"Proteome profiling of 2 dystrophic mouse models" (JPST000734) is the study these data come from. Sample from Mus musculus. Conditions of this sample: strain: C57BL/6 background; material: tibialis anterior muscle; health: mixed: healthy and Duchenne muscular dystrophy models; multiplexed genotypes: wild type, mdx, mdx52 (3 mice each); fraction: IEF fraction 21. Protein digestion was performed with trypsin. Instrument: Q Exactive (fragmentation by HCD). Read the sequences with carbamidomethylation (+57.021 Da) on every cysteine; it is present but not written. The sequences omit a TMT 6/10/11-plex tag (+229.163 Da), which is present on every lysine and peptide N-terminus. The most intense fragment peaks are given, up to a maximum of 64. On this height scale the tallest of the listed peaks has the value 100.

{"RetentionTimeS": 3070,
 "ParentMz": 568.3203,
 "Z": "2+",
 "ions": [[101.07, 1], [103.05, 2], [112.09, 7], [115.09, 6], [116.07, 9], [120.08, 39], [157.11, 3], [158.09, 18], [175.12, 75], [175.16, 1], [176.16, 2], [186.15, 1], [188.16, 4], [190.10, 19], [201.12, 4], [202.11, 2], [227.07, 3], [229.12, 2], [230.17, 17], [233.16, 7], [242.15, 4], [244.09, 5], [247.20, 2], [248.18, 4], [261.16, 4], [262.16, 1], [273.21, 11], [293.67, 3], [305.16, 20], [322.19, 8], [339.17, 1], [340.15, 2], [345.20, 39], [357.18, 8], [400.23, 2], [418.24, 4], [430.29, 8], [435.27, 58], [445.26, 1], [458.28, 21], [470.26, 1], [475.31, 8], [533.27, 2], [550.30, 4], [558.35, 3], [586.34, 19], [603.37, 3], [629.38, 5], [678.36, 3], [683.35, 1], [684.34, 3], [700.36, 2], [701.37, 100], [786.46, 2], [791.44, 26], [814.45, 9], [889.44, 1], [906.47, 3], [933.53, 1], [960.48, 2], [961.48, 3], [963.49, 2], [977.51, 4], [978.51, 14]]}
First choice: DLQDLFR - 95%
Precursor mass error: +2.1 ppm
Observed mass: 1134.626 Da
What each peak is: imm Q 101.07, imm R-NH3 112.09, imm F 120.08, y1-H2O 157.11, y1-NH3 158.09, y1 175.12, internal DL-CO 201.12, internal DL 229.12, intact tag 230.17, internal LF-CO 233.16, internal LQ 242.15, internal QD 244.09, internal LF 261.16, y2-NH3 305.16, y2 322.19, b1 345.20, internal LQD 357.18, y3-NH3 418.24, a2 430.29, y3 435.27, b2 458.28, internal LQDL 470.26, y4-NH3 533.27, y4 550.30, a3 558.35, b3 586.34, y5 678.36, b4-H2O 683.35, b4-NH3 684.34, b4 701.37, a5 786.46, y6 791.44, b5 814.45